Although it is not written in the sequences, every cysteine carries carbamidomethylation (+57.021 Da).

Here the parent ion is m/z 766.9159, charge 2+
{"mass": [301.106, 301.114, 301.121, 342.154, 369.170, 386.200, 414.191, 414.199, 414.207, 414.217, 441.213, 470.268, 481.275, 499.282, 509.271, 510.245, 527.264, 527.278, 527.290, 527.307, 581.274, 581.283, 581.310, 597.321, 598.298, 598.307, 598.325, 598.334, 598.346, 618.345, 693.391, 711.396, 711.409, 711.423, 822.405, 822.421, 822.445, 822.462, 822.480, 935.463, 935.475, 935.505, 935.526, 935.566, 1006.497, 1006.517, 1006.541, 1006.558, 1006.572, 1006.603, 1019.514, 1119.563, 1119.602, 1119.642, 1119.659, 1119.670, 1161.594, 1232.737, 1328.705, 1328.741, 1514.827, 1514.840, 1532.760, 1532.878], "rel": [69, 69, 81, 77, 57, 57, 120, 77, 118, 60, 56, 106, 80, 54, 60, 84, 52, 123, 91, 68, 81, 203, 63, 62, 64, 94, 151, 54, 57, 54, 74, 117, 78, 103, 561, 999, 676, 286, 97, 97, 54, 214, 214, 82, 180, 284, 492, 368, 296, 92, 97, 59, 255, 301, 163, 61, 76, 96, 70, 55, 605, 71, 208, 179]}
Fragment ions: 342.154 y2 +HW, 597.321 y5 +GVV, 822.421 y7 +PQ, 935.505 y8 +L, 1006.541 y9 +A, 1119.642 y10 +I, 1232.737 y11 +I, 301.114 b3 +QGD, 414.199 b4 +I, 527.278 b5 +I, 598.325 b6 +A, 711.409 b7 +L, 1328.741 b13, 509.271 b5-H2O, 581.283 b6-NH3, 693.391 b7-H2O, 481.275 internal PQGVV
Candidate: QGDIIALPQGVVHW (prob. 99%)
Mods: none | Formula: C71H109N19O19 | Error: +1.7 ppm | Matched intensity: 32% | Backbone bonds with an ion: 8 of 13 | Observed mass: 1531.817 Da | Stretches of unproven order: Q1-D3, P8-Q9, G10-V12

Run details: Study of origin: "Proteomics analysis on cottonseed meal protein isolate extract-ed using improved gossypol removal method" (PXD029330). The sample was obtained from Gossypium hirsutum. Conditions of this sample: material: cottonseed meal protein isolate; treatment: gossypol removal (phosphoric acid in ethanol). Digest: trypsin. Tandem mass spectra were obtained on TripleTOF 6600.